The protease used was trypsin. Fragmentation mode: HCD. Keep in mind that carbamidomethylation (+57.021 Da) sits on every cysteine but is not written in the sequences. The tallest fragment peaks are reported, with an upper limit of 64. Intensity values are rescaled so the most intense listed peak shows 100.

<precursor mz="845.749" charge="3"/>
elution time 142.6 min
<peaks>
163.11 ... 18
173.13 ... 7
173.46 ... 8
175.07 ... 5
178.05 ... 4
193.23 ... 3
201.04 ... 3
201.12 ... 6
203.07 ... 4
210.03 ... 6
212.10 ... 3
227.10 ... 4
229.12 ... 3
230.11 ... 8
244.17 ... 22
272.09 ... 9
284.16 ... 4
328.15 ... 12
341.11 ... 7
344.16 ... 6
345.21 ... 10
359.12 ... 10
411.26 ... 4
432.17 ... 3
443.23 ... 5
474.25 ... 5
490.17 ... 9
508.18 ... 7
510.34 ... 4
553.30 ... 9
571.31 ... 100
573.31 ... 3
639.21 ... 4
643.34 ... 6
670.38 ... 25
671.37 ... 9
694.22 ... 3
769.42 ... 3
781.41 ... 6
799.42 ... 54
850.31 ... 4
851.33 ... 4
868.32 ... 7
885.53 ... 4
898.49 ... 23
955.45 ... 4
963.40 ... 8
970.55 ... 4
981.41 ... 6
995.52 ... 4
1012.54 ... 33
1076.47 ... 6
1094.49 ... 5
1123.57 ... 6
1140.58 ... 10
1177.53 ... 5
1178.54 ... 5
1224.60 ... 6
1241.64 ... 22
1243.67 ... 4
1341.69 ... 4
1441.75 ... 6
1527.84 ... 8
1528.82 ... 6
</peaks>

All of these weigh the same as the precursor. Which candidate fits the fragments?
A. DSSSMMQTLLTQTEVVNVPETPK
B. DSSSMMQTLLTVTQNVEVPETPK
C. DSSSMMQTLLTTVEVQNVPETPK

Chosen: B (DSSSMMQTLLTVTQNVEVPETPK).

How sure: 99%
Labelled peaks:
internal TV-CO: 173.13
a2: 175.07
internal TV: 201.12
b2: 203.07
internal QT-H2O: 212.10
internal PE: 227.10
y4-NH3²⁺: 229.12
internal QT: 230.11
y2: 244.17
b3-H2O: 272.09
internal PET: 328.15
internal TQN: 344.16
y3: 345.21
b4-H2O: 359.12
y4: 474.25
b5-H2O: 490.17
b5: 508.18
y5-H2O: 553.30
y5: 571.31
b6: 639.21
y6: 670.38
y14-NH3²⁺: 769.42
y7-H2O: 781.41
y7: 799.42
b8-H2O: 850.31
b8: 868.32
y8: 898.49
b9-H2O: 963.40
b9: 981.41
y9-NH3: 995.52
y9: 1012.54
b10-H2O: 1076.47
b10: 1094.49
y20²⁺: 1123.57
y10: 1140.58
b11-H2O: 1177.53
b11-H2O isotope: 1178.54
y11-NH3: 1224.60
y11: 1241.64
y13: 1441.75